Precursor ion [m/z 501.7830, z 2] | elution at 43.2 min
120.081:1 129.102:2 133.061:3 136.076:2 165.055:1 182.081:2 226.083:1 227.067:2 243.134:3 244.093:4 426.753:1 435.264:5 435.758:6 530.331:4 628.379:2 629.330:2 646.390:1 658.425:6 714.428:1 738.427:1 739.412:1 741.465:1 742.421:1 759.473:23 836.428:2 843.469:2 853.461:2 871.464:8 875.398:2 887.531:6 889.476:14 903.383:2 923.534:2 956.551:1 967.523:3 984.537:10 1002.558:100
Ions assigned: 1002.558 = prec | 759.473 = y6 | 871.464 = b7 | 658.425 = y5 | 435.758 = y7-NH3++ | 887.531 = y7 | 435.264 = y7-H2O++ | 244.093 = b2 | 530.331 = y4 | 243.134 = y2-H2O | 227.067 = b2-NH3 | 843.469 = a7 | 853.461 = b7-H2O | 741.465 = y6-H2O | 714.428 = a6 | 226.083 = b2-H2O | 742.421 = b6
Best hit: DQTKRLEL
How sure: high, 99%
Competing matches: none
Modified residues: none; Matched intensity: 76%; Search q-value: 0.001; Taxon: Homo sapiens; Order not fixed by the main ion series: R5-L6

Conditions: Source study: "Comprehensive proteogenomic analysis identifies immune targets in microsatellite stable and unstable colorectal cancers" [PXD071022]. The sample was prepared from Homo sapiens. No enzymatic digestion preceded the measurement of these peptides. Data acquired on Orbitrap Ascend.